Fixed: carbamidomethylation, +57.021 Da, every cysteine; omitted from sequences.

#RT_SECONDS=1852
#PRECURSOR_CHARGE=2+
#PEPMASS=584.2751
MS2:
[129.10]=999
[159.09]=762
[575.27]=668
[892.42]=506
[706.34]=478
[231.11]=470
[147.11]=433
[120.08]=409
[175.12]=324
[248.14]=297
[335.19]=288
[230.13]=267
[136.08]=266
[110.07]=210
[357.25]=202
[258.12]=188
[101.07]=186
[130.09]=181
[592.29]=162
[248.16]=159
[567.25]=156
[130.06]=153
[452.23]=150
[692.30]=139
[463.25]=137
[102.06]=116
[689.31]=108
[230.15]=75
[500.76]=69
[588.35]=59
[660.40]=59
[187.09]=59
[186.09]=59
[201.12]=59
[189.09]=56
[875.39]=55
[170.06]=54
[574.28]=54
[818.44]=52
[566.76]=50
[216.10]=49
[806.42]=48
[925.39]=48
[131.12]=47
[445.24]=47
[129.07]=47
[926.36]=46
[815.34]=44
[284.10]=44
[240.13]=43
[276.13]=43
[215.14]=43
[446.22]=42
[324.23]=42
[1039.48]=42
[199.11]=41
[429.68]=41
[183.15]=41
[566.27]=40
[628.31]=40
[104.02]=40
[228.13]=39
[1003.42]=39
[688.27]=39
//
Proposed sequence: QFWNEQSTK
Estimated confidence: almost certain
Also possible: none close
PTMs: none
Elemental formula: C52H74N14O17
Precursor mass error: +0.0 ppm
Matched intensity: 65%
Bond coverage: 8 of 8
Source protein: Cilia- and flagella-associated protein 65 (CFAP65, Q6ZU64)
Position in protein: 1709-1717
Taxon: Homo sapiens
Order taken from the database: none
Peak labels: [(101.07, "a1+"), (102.06, "E immonium"), (120.08, "F immonium"), (129.10, "y1-H2O+"), (130.09, "y1-NH3+"), (147.11, "y1+"), (159.09, "W immonium"), (189.09, "int ST"), (216.10, "int QS"), (230.15, "y2-H2O+"), (248.14, "a2+"), (248.16, "y2+"), (258.12, "b2-H2O+"), (276.13, "b2+"), (335.19, "y3+"), (445.24, "y4-H2O+"), (446.22, "y4-NH3+"), (463.25, "y4+"), (574.28, "y5-H2O+"), (575.27, "precursor-H2O++"), (592.29, "y5+"), (688.27, "b5-NH3+"), (689.31, "y6-NH3+"), (706.34, "y6+"), (815.34, "b6-H2O+"), (875.39, "y7-NH3+"), (892.42, "y7+"), (1003.42, "b8-H2O+"), (1039.48, "y8+")]

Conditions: The biological source of the sample is Homo sapiens. Conditions of this sample: material: ejaculated spermatozoa. Digestion of the proteins employed trypsin. The spectra were recorded with HCD fragmentation.